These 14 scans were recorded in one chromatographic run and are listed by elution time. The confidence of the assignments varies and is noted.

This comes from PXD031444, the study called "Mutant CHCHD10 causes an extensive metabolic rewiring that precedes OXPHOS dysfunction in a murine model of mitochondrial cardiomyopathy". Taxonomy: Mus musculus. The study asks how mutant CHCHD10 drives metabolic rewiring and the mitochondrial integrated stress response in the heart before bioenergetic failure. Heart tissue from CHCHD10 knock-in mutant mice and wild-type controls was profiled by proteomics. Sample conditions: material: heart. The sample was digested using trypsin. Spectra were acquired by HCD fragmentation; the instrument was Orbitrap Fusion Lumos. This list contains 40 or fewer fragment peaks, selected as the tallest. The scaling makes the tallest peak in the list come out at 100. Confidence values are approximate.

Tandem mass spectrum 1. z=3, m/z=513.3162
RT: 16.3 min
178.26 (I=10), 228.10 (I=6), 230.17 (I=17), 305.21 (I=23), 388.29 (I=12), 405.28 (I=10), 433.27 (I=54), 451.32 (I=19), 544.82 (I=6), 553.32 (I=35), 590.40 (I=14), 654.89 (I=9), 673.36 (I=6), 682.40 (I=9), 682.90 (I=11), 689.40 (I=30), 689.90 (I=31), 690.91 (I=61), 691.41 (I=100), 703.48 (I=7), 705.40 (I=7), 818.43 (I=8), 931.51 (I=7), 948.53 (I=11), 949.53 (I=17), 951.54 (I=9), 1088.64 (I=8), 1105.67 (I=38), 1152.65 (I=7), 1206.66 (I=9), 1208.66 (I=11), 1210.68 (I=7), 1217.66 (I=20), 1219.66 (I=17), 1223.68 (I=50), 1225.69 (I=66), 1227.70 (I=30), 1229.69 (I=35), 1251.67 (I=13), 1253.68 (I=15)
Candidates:
#1 [TMTpro]-QP[Oxidation]NSAIRK[TMTpro]	fair, 65%
Matched peaks: 451.32 (y1+); 1105.67 (y7+); 433.27 (b1+); 818.43 (b5+); 931.51 (b6+); 590.40 (y2-NH3+); 703.48 (y3-NH3+); 1088.64 (y7-NH3+); 544.82 (y7-NH3++); 405.28 (a1+); 305.21 (cleaved tag)

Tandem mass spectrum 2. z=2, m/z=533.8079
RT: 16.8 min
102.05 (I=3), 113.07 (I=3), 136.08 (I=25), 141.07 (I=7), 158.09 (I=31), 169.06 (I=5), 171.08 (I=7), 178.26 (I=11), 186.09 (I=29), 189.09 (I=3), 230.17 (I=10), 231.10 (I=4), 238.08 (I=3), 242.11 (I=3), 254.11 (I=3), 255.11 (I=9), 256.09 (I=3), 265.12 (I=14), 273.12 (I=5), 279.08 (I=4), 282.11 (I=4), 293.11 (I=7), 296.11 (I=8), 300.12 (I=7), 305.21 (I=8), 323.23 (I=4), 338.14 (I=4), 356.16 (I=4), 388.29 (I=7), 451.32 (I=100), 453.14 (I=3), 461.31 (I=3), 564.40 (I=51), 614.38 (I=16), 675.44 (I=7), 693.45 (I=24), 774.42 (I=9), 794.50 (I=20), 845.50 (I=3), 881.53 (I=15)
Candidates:
#1 NASTELK[TMTpro]	firm, 99%
Matched peaks: 451.32 (y1+); 564.40 (y2+); 693.45 (y3+); 794.50 (y4+); 881.53 (y5+); 186.09 (b2+); 273.12 (b3+); 675.44 (y3-H2O+); 169.06 (b2-NH3+); 255.11 (b3-H2O+); 256.09 (b3-NH3+); 356.16 (b4-H2O+); 158.09 (a2+); 171.08 (int ST-H2O); 189.09 (int ST); 231.10 (int TE); 102.05 (E immonium); 305.21 (cleaved tag)

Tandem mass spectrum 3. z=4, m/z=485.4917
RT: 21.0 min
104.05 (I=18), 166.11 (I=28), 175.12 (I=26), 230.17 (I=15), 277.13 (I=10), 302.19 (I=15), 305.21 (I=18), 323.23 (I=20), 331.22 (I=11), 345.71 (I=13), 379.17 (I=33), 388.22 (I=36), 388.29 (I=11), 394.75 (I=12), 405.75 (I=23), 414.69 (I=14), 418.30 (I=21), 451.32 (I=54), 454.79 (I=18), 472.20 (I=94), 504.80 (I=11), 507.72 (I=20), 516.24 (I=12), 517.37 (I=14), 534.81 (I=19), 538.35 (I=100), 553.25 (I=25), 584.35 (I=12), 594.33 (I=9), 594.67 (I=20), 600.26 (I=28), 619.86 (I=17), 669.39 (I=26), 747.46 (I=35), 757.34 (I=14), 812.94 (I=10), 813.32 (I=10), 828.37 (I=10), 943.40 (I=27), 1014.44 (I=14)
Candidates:
#1 RHSGDFGADAQGAMSK[TMTpro]	firm, 99%
Protein's organism: Mus musculus
Matched peaks: 451.32 (y1+); 538.35 (y2+); 669.39 (y3+); 553.25 (b5+); 277.13 (b5++); 757.34 (b7+); 379.17 (b7++); 828.37 (b8+); 414.69 (b8++); 943.40 (b9+); 472.20 (b9++); 1014.44 (b10+); 507.72 (b10++); 600.26 (b12++); 104.05 (M immonium); 305.21 (cleaved tag)

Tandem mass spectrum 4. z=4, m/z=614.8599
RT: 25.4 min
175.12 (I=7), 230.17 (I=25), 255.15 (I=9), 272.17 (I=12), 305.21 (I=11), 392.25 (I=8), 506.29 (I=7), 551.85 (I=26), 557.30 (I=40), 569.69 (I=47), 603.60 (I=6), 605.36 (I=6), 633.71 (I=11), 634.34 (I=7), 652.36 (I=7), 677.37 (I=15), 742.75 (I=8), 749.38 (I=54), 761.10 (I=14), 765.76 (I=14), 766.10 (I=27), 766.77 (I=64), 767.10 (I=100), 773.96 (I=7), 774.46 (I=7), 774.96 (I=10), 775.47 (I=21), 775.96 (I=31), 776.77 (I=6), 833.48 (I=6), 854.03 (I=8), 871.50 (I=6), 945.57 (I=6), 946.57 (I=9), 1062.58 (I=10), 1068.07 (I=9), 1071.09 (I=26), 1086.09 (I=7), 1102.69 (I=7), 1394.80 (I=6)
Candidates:
#1 [TMTpro]-SNQN[Deamidated]GK[TMTpro]DLK[TMTpro]PSTPR at M+1	good, 90%
Protein's organism: Mus musculus
Matched peaks: 175.12 (y1+); 272.17 (y2+); 557.30 (y5+); 1102.69 (y7+); 551.85 (y7++); 854.03 (y10++); 569.69 (y10+++); 392.25 (b1+); 506.29 (b2+); 749.38 (b4+); 677.37 (b7++); 633.71 (b9+++); 255.15 (y2-NH3+); 605.36 (int N[Deamidated]GK[TMTpro]); 305.21 (cleaved tag)

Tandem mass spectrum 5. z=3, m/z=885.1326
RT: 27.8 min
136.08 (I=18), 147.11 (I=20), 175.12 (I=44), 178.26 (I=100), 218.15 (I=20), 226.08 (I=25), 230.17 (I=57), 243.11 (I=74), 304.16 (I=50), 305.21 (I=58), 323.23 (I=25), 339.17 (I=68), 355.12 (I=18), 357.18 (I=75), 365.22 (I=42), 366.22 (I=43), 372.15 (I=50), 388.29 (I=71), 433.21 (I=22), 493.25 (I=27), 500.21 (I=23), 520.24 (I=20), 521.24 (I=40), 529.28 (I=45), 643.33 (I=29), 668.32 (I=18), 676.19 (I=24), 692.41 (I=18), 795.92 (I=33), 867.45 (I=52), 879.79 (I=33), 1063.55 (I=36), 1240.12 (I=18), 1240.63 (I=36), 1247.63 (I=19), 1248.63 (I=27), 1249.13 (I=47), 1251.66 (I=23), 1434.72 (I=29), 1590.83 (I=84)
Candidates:
#1 NQEQMK[TMTpro]PLEEK[TMTpro]QEEER	firm, 99%
Protein's organism: Mus musculus
Matched peaks: 175.12 (y1+); 304.16 (y2+); 433.21 (y3+); 1251.66 (y7+); 1590.83 (y10+); 795.92 (y10++); 243.11 (b2+); 372.15 (b3+); 500.21 (b4+); 1063.55 (b6+); 1240.12 (b15++); 226.08 (b2-NH3+); 355.12 (b3-NH3+); 692.41 (int QMK[TMTpro]); 305.21 (cleaved tag); 1240.63 (b15++ isotope)

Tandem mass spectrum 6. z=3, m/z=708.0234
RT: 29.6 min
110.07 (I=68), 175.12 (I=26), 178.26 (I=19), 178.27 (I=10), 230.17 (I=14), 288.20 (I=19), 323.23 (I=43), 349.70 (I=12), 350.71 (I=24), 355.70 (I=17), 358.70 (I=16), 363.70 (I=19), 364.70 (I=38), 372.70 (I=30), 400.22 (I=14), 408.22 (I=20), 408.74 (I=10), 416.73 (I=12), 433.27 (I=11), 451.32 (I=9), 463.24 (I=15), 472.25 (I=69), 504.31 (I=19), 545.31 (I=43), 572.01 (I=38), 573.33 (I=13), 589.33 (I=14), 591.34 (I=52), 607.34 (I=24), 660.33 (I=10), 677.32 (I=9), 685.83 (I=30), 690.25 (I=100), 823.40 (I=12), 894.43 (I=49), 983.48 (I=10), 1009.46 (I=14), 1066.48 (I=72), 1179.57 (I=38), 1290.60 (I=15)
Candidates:
#1 [TMTpro]-QASH[Oxidation]AQLGDAYDQEIR	fair, 70%
Matched peaks: 175.12 (y1+); 288.20 (y2+); 545.31 (y4+); 660.33 (y5+); 823.40 (y6+); 894.43 (y7+); 1009.46 (y8+); 1066.48 (y9+); 1179.57 (y10+); 433.27 (b1+); 504.31 (b2+); 591.34 (b3+); 372.70 (b4++); 408.22 (b5++); 472.25 (b6++); 400.22 (y3-NH3+); 1290.60 (y11-NH3+); 573.33 (b3-H2O+); 363.70 (b4-H2O++); 463.24 (b6-H2O++); 110.07 (H immonium)

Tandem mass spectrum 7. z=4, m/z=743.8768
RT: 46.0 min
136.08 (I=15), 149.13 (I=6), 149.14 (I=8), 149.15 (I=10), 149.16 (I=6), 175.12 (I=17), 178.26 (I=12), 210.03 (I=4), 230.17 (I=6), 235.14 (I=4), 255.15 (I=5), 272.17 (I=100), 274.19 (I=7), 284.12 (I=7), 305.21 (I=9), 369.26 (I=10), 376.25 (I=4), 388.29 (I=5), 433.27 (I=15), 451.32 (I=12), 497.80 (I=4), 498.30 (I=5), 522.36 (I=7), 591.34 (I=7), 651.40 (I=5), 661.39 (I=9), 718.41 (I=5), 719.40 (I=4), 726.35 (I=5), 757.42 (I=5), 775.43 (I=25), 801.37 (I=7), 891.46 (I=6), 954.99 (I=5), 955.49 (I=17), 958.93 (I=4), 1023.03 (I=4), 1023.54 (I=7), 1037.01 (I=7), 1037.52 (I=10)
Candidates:
#1 [TMTpro]-QLDGGPADESGPRPVQYVESTPDPR at M+1	good, 90%
Protein's organism: Mus musculus
Matched peaks: 175.12 (y1+); 272.17 (y2+); 801.37 (y7+); 433.27 (b1+); 661.39 (b3+); 718.41 (b4+); 775.43 (b5+); 954.99 (b16++); 255.15 (y2-NH3+); 757.42 (b5-H2O+); 284.12 (int PAD); 136.08 (Y immonium); 305.21 (cleaved tag); 955.49 (b16++ isotope)

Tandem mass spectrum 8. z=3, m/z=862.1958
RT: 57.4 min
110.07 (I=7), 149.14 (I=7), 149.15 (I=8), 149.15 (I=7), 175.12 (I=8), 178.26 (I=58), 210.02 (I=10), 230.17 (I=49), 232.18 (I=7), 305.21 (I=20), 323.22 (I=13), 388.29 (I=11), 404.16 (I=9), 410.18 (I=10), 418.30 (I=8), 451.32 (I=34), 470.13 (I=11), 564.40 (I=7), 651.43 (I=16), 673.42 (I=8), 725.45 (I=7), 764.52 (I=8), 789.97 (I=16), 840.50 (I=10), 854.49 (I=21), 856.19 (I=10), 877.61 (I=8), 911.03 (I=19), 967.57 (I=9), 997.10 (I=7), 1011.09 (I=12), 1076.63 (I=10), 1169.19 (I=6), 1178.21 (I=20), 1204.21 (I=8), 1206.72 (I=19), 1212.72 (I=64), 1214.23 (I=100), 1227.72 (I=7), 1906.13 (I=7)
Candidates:
#1 [TMTpro]-K[TMTpro]K[TMTpro]EEEELISLK[TMTpro] with a sodium ion in place of a proton (+21.982 Da) (unlocalised)	good, 90%
Protein's organism: Mus musculus
Matched peaks: 451.32 (y1+); 564.40 (y2+); 651.43 (y3+); 764.52 (y4+); 877.61 (y5+); 725.45 (b4++); 789.97 (b5++); 854.49 (b6++); 911.03 (b7++); 967.57 (b8++); 1011.09 (b9++); 856.19 (p-H2O+++); 305.21 (cleaved tag)

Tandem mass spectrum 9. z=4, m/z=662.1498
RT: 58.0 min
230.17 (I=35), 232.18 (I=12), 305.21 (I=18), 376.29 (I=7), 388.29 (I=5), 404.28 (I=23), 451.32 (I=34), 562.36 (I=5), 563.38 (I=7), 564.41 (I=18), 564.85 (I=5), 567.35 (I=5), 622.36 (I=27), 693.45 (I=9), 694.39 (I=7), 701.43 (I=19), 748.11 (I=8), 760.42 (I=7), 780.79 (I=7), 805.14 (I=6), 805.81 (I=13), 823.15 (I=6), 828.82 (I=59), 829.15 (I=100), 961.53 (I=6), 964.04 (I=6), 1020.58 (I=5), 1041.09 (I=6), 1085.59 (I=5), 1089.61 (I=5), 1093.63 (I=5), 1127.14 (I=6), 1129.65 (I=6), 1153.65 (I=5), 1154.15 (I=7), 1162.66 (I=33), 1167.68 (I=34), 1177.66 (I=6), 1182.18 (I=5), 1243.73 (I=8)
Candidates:
#1 [TMTpro]-VYK[TMTpro]EDFEK[TMTpro]EIK[TMTpro] at M+1	firm, 99%
Protein's organism: Mus musculus
Matched peaks: 451.32 (y1+); 564.41 (y2+); 693.45 (y3+); 563.38 (y4++); 701.43 (y6++); 404.28 (b1+); 567.35 (b2+); 564.85 (b4++); 1243.73 (b5+); 622.36 (b5++); 760.42 (b7++); 1041.09 (b9++); 694.39 (b9+++); 376.29 (a1+); 305.21 (cleaved tag)

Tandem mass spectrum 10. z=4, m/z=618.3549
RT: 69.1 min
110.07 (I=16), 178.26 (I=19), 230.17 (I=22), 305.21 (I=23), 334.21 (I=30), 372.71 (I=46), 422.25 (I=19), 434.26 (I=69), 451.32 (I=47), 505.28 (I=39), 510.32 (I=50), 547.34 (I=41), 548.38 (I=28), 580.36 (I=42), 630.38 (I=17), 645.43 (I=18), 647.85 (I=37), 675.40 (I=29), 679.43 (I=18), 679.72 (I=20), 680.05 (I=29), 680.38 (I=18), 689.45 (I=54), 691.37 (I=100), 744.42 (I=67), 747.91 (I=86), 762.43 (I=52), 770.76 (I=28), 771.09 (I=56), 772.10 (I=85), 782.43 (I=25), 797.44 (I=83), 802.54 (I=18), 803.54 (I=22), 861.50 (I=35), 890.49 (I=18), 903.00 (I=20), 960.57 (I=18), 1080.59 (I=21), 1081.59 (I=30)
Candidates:
#1 [TMTpro]-EPVFIPRPGITYEPPK[TMTpro] + a sodium ion in place of a proton (+21.982 Da) (site open)	tentative, 40%
Matched peaks: 451.32 (y1+); 548.38 (y2+); 645.43 (y3+); 679.72 (y15+++); 434.26 (b1+); 630.38 (b3+); 782.43 (y11-NH3++); 305.21 (cleaved tag); 680.05 (y15+++ isotope)

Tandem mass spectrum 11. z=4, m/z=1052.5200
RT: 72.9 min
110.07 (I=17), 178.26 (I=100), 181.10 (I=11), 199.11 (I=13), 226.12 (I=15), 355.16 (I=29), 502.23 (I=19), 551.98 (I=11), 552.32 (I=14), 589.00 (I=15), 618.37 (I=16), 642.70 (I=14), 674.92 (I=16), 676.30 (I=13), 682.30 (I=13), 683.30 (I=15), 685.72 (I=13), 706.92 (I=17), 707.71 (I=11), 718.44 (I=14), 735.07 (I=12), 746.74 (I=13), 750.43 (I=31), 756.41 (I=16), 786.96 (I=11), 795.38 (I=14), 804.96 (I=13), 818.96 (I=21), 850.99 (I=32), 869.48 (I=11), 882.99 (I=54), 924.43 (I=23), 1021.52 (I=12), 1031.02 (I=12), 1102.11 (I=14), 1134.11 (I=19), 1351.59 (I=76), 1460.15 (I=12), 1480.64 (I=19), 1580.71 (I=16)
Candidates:
#1 [TMTpro]-K[TMTpro]LC[Carbamidomethyl]M[Oxidation]AALSHQPQEFPTYVEPTNDEIC[Carbamidomethyl]EAFR at M+1	tentative, 60%
#2 [TMTpro]-K[TMTpro]LC[Carbamidomethyl]M[Oxidation]AALSHQPQ[Deamidated]EFPTYVEPTNDEIC[Carbamidomethyl]EAFR	speculative, 25%
The 1 Da shift has two readings: isotope or deamidation.
Protein's organism: Mus musculus
Matched peaks, taking the likeliest candidate: 682.30 (y5+); 795.38 (y6+); 924.43 (y7+); 1351.59 (y11+); 676.30 (y11++); 1480.64 (y12+); 706.92 (b7++); 750.43 (b8++); 818.96 (b9++); 882.99 (b10++); 589.00 (b10+++); 355.16 (int PQE); 502.23 (int PQEF); 110.07 (H immonium); 683.30 (y5+ isotope)

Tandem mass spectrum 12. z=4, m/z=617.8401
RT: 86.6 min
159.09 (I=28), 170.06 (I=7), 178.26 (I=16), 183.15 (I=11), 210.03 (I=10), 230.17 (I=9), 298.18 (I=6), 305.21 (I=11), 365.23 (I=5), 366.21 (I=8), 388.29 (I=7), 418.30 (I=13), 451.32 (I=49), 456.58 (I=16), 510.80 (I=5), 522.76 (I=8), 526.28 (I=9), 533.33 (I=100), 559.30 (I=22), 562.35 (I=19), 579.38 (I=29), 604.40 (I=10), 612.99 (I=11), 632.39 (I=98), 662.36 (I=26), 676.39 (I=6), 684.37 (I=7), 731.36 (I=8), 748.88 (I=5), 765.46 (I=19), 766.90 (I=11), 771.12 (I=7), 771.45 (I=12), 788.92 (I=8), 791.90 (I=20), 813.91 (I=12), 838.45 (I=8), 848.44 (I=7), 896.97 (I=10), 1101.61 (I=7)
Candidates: unknown

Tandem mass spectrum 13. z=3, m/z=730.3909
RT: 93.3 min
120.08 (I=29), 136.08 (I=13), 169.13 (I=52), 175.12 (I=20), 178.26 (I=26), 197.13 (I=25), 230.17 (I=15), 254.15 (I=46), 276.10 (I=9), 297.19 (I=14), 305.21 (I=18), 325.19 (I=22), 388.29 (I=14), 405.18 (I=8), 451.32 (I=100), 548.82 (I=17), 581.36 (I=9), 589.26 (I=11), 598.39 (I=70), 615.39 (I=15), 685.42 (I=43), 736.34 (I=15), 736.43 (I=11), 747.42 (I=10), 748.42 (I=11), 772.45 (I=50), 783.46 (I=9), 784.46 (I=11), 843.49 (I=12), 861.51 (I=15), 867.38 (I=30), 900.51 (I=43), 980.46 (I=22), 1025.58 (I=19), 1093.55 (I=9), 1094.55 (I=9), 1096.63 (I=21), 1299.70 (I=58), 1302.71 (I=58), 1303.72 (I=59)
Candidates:
#1 LAM[Oxidation]QEFMILPVGASSFK[TMTpro]	good, 90%
Protein's organism: Mus musculus
Matched peaks: 451.32 (y1+); 598.39 (y2+); 685.42 (y3+); 772.45 (y4+); 843.49 (y5+); 900.51 (y6+); 1096.63 (y8+); 548.82 (y8++); 589.26 (b5+); 736.34 (b6+); 867.38 (b7+); 980.46 (b8+); 1093.55 (b9+); 581.36 (y2-NH3+); 169.13 (int PV-CO); 197.13 (int PV); 254.15 (int PVG); 276.10 (int M[Oxidation]Q); 325.19 (int PVGA); 405.18 (int QEF); 120.08 (F immonium); 305.21 (cleaved tag); 1094.55 (b9+ isotope)

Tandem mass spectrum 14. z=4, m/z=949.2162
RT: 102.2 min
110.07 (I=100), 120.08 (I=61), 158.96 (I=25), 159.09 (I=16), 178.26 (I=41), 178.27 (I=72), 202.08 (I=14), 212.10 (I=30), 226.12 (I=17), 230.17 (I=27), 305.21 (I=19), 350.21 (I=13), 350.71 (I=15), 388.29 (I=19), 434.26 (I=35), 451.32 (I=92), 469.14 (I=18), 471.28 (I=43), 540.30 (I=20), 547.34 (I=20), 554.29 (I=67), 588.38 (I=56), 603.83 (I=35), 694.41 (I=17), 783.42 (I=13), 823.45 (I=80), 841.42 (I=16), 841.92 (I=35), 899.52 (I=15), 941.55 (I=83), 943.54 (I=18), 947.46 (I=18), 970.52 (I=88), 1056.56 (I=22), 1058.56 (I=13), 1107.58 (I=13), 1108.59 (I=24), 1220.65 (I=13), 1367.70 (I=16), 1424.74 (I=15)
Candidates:
#1 [TMTpro]-ELFEFHVMQTDPNWSNFFYDPQQHK[TMTpro] at M+1	tentative, 50%
#2 [TMTpro]-ELFEFHVMQTDPN[Deamidated]WSNFFYDPQQHK[TMTpro]	speculative, 35%
#3 [TMTpro]-ELFEFHVMQTDPNWSN[Deamidated]FFYDPQQHK[TMTpro]	speculative, 5%
#4 [TMTpro]-ELFEFHVMQ[Deamidated]TDPNWSNFFYDPQQHK[TMTpro]	speculative, 5%
The 1 Da shift has two readings: isotope or deamidation.
Protein's organism: Mus musculus
Matched peaks, taking the likeliest candidate: 451.32 (y1+); 588.38 (y2+); 941.55 (y5+); 471.28 (y5++); 434.26 (b1+); 547.34 (b2+); 694.41 (b3+); 823.45 (b4+); 970.52 (b5+); 1107.58 (b6+); 554.29 (b6++); 603.83 (b7++); 841.42 (b11++); 350.21 (y3-NH3++); 202.08 (int SN); 212.10 (int PN); 226.12 (int PQ); 110.07 (H immonium); 120.08 (F immonium); 159.09 (W immonium); 305.21 (cleaved tag); 350.71 (y3-NH3++ isotope); 841.92 (b11++ isotope); 1108.59 (b6+ isotope)